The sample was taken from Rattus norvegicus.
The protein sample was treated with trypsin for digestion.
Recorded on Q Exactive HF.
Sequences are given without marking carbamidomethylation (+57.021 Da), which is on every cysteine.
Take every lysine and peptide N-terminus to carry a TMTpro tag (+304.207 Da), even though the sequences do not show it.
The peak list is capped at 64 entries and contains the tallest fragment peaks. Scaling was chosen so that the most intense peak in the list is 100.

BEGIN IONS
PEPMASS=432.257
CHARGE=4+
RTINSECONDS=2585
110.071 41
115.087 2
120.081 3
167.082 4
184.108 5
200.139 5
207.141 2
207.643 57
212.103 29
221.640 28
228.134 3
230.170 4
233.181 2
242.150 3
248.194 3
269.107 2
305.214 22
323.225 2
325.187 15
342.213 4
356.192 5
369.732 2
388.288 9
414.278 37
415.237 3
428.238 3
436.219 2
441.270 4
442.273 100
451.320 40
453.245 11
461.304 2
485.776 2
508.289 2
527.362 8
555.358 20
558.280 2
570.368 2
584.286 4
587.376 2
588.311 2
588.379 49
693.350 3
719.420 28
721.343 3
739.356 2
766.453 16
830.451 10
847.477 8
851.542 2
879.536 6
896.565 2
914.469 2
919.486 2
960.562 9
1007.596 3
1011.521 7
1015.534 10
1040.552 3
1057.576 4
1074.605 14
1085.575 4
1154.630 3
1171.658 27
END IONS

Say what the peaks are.
451.320 [y1 +K]; 588.379 [y2 +H]; 719.420 [y3 +M]; 847.477 [y4 +Q]; 960.562 [y5 +L]; 1074.605 [y6 +N]; 1171.658 [y7 +P]; 442.273 [b1 +H]; 221.640 [b1²⁺]; 555.358 [b2 +L]; 766.453 [b4 +PN]; 879.536 [b5 +L]; 1007.596 [b6 +Q]; 570.368 [y2-H2O]; 830.451 [y4-NH3]; 1057.576 [y6-NH3]; 1154.630 [y7-NH3]; 414.278 [a1]; 527.362 [a2]; 851.542 [a5]; 184.108 [internal PN-CO]; 200.139 [internal NL-CO]; 212.103 [internal PN]; 228.134 [internal NL]; 242.150 [internal LQ]; 269.107 [internal MH]; 325.187 [internal LPN]; 356.192 [internal NLQ]; 453.245 [internal PNLQ]; 584.286 [internal PNLQM]; 721.343 [internal PNLQMH]; 110.071 [imm(H)]; 305.214 [whole tag]

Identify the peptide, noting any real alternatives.
HLPNLQMHK, 0.99

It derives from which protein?
TP53-binding protein 1 (Tp53bp1, F1M842), residues 51 to 59.